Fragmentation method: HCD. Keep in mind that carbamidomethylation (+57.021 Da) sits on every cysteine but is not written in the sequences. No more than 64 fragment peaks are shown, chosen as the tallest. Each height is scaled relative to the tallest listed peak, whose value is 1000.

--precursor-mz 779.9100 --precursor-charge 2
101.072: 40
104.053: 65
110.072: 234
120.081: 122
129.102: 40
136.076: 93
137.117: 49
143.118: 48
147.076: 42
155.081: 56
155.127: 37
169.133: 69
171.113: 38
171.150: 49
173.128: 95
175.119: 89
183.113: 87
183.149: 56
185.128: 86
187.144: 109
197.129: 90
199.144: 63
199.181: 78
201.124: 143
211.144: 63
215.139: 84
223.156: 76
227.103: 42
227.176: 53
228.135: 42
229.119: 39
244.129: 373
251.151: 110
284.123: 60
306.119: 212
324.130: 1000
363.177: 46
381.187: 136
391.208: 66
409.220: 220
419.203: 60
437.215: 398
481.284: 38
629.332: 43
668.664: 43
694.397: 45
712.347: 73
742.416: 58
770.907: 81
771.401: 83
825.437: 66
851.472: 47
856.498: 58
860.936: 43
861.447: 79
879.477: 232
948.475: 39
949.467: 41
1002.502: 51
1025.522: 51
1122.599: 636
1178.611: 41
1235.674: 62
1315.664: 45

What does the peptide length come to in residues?
A total of 14 residues.

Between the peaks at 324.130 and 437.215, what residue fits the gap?
The difference is 113.085, which corresponds to leucine or isoleucine (L/I), residue mass 113.084.

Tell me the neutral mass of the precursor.
Take the m/z, subtract 1.00728, multiply what remains by 2, and you get 1557.805 Da.

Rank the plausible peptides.
EGHLPSILSMIHPQ - 99%

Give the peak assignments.
101.07 (immonium Q), 104.05 (immonium M), 110.07 (immonium H), 147.08 (y1), 173.13 (internal SI-CO), 183.11 (internal SI-H2O), 183.15 (internal LP-CO), 199.18 (internal IL-CO), 201.12 (internal SI), 211.14 (internal LP), 223.16 (internal HL-CO), 227.10 (y2-NH3), 227.18 (internal IL), 244.13 (y2), 251.15 (internal HL), 306.12 (b3-H2O), 324.13 (b3), 363.18 (y3-H2O), 381.19 (y3), 409.22 (a4), 419.20 (b4-H2O), 437.22 (b4), 629.33 (internal PSILSM), 712.35 (y6), 770.91 (precursor-H2O(2+)), 771.40 (precursor-NH3(2+)), 825.44 (y7), 1122.60 (y10), 1178.61 (b11), 1235.67 (y11)